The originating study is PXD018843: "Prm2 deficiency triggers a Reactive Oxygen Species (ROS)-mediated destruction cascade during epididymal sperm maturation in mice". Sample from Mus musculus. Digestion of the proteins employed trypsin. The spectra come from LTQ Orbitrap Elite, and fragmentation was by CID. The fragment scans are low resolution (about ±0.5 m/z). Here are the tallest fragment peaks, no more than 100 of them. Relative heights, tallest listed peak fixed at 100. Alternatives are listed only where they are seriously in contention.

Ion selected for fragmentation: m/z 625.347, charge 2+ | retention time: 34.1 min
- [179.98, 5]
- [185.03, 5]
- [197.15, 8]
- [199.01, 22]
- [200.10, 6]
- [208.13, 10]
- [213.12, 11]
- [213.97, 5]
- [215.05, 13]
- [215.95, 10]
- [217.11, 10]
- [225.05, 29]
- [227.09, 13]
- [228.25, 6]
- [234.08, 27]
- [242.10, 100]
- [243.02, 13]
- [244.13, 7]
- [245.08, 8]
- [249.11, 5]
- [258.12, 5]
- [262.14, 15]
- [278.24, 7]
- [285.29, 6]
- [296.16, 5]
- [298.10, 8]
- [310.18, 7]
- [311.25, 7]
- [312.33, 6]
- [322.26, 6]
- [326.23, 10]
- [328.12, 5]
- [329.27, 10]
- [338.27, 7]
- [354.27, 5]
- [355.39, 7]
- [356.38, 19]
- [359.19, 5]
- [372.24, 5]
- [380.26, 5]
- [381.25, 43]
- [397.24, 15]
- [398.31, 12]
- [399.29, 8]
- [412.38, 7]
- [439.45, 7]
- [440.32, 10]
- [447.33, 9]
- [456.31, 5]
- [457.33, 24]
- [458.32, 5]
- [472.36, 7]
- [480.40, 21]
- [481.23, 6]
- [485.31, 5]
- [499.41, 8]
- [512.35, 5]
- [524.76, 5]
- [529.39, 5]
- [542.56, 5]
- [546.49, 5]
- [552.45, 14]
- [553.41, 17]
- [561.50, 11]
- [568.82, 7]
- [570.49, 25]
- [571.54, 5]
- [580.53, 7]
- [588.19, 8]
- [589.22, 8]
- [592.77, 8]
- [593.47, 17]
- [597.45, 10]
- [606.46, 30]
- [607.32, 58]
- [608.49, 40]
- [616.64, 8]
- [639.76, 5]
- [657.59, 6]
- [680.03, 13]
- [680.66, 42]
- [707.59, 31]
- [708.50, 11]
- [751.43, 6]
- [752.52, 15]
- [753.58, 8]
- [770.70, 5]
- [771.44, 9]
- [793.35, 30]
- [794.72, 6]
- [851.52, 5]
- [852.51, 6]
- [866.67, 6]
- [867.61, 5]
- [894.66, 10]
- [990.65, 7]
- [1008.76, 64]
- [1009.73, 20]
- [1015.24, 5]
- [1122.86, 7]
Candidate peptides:
1. IQNTLSLVM[Oxidation]SK (99%)
Formula: C53H96N14O18S
Matched intensity: 47%
Bond coverage: 8 of 10
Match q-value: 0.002
Source protein: Protein phosphatase 1 regulatory subunit 36 (Ppp1r36, D3Z0R2)
Order not fixed by the main ion series: I1-Q2, S10-K11
Labelled peaks:
b2-NH3+: 225.05
y2+: 234.08
b2+: 242.10
b3-H2O+: 338.27
b3+: 356.38
y3+: 381.25
y7++: 397.24
b4-NH3+: 440.32
b4+: 457.33
b4+ isotope: 458.32
y4+: 480.40
y4+ isotope: 481.23
b5-H2O+: 552.45
b5-NH3+: 553.41
b5+: 570.49
b5+ isotope: 571.54
y5+: 593.47
precursor-H2O++: 616.64
b6+: 657.59
y6+: 680.66
b7-H2O+: 752.52
b7+: 770.70
y7+: 793.35
b8-H2O+: 851.52
b8-NH3+: 852.51
y8+: 894.66
y9-H2O+: 990.65
y9+: 1008.76
y9+ isotope: 1009.73